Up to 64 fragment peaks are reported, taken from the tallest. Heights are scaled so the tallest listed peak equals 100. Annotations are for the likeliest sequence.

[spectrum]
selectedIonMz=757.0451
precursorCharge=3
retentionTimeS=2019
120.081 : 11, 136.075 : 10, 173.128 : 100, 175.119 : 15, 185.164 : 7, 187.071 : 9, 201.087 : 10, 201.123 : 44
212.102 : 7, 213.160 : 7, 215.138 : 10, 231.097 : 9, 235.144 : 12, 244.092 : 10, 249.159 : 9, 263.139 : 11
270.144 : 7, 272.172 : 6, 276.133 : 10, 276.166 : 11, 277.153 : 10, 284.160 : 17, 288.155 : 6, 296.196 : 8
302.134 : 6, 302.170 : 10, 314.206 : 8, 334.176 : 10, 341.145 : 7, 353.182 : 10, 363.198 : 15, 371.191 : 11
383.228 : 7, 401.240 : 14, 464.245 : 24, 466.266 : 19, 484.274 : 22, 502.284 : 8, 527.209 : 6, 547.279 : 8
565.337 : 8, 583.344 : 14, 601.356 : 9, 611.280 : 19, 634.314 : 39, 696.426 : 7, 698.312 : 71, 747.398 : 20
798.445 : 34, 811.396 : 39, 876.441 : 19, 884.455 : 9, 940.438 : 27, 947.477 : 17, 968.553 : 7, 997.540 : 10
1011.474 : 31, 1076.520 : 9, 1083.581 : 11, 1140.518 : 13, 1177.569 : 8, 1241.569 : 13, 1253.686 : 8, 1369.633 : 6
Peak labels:
175.119 y1 +R
276.166 y2 +T
363.198 y3 +S
464.245 y4 +T
611.280 y5 +M[+15.9949]
698.312 y6 +S
811.396 y7 +I
940.438 y8 +E
1011.474 y9 +A
1140.518 y10 +E
1241.569 y11 +T
1369.633 y13 +GA
201.123 b2 +TV
288.155 b3 +S
502.284 b5 +TL
601.356 b6 +V
547.279 y5-CH4SO
634.314 y6-CH4SO
341.145 y6-NH3^2
747.398 y7-CH4SO
876.441 y8-CH4SO
947.477 y9-CH4SO
1076.520 y10-CH4SO
1177.569 y11-CH4SO
270.144 b3-H2O
371.191 b4-H2O
484.274 b5-H2O
583.344 b6-H2O
696.426 b7-H2O
173.128 a2
185.164 int. LV-CO
187.071 int. GE
201.087 int. EA
213.160 int. LV
215.138 int. TL
231.097 int. TE
244.092 int. GEG
284.160 int. STL-H2O
296.196 int. TLV-H2O
302.134 int. ATE
302.170 int. STL
314.206 int. TLV
401.240 int. VSTL
Ranked matches:
1. TVSTLVLGEGATEAEISM[+15.9949]TSTR - 99%
PTMs: oxidation on M18
Formula: C93H161N25O38S
Monoisotopic mass: 2268.1155 Da
Mass error: -0.9 ppm
Matched intensity: 77%
Backbone bonds with an ion: 16 of 21
Source protein: Protein AMBP (AMBP, P02760)
Position in protein: 64-85
Organism: Homo sapiens
Residues whose order the peaks leave open: T1-V2, T4-L5, L7-E9, G10-A11

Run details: The origin of the sample is Homo sapiens. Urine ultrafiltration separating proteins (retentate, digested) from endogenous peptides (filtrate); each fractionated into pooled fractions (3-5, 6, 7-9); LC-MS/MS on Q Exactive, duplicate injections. Sample details: material: urine; clinical group: healthy; extract: protein fraction (ultrafiltration retentate, digested); fraction: fraction 3-5; method: LC-MS/MS, Q Exactive. The peptide ions were fragmented by HCD.